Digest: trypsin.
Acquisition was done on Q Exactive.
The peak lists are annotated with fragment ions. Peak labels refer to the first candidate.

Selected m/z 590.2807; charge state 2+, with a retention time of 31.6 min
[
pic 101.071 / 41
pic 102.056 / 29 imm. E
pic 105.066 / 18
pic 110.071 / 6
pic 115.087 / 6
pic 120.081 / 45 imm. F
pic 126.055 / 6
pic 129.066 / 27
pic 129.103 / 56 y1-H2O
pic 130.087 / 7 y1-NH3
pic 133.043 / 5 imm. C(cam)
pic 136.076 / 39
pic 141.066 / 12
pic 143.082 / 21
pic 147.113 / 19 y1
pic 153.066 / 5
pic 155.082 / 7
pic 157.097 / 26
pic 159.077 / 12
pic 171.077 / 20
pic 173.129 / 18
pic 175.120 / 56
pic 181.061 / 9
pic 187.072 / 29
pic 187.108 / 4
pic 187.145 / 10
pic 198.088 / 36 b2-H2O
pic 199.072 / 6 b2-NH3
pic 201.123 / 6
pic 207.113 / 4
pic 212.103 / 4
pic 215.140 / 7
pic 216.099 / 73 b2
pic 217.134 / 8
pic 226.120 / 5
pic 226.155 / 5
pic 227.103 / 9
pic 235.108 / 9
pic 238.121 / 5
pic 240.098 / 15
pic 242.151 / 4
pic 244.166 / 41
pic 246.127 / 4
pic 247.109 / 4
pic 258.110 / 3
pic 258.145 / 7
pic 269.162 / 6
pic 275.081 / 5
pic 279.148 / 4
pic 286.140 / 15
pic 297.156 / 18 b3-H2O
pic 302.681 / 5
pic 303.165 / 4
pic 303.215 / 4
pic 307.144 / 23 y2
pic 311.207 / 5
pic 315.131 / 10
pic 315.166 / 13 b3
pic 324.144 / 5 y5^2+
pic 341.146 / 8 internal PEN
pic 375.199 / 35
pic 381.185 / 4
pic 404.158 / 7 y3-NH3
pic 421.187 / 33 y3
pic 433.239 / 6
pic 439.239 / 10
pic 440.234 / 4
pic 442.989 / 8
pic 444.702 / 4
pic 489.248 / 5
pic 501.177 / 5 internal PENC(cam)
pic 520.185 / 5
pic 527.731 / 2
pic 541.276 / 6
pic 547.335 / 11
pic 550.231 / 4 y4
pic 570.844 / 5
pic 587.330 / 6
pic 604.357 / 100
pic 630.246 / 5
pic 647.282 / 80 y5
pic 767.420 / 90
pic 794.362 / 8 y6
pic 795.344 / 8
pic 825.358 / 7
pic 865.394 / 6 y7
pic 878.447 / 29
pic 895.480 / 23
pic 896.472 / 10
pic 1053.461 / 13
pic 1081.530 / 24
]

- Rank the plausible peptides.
  NTVAFPENC(cam)K
Conf.: very high, 99%
Likely co-fragmented peptide: VGEQYGPFKR/2 at m/z 590.81, with b2 157.097; y1 175.120; b3 286.140; y2 303.215; y4 547.335; y5 604.357; y6 767.420; y7 895.480